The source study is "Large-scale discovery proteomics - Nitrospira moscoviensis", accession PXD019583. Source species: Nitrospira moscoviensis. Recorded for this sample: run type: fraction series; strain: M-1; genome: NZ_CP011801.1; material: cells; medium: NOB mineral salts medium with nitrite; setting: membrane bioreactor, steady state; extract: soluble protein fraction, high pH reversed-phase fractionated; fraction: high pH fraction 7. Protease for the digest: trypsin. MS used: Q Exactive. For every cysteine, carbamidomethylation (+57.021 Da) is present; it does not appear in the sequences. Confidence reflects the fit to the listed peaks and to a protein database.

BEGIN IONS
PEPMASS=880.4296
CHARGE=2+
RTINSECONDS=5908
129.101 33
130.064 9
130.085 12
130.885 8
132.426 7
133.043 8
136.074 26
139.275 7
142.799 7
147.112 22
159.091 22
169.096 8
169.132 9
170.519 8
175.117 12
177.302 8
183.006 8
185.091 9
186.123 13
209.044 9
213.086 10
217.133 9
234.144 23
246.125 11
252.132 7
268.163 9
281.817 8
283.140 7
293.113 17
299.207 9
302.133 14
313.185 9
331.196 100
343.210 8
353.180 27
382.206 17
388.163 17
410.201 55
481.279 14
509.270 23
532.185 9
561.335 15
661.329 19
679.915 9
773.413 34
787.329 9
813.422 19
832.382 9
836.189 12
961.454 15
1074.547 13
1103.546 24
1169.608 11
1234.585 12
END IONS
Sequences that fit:
1. QALGGVCLNWGCIPSK, probability 99%
Calculated monoisotopic mass: 1758.8545 Da
Intensity explained: 48%
Cleavages seen: 7 of 15
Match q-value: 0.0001
Protein match: Dihydrolipoyl dehydrogenase (lpd, A0A0K2GBB3)
Order not shown by the fragments: Q1-L3, G4-C7, N9-W10, G11-I13
Marked peaks: {"y1-H2O": 129.101, "y1-NH3": 130.085, "immonium C(cam)": 133.043, "y1": 147.112, "immonium W": 159.091, "internal PS": 185.091, "y2": 234.144, "b3": 313.185, "y3": 331.196, "b4-NH3": 353.180, "internal CLN": 388.163, "b5-NH3": 410.201, "b6-NH3": 509.270, "y6": 661.329, "y8": 961.454, "y9": 1074.547}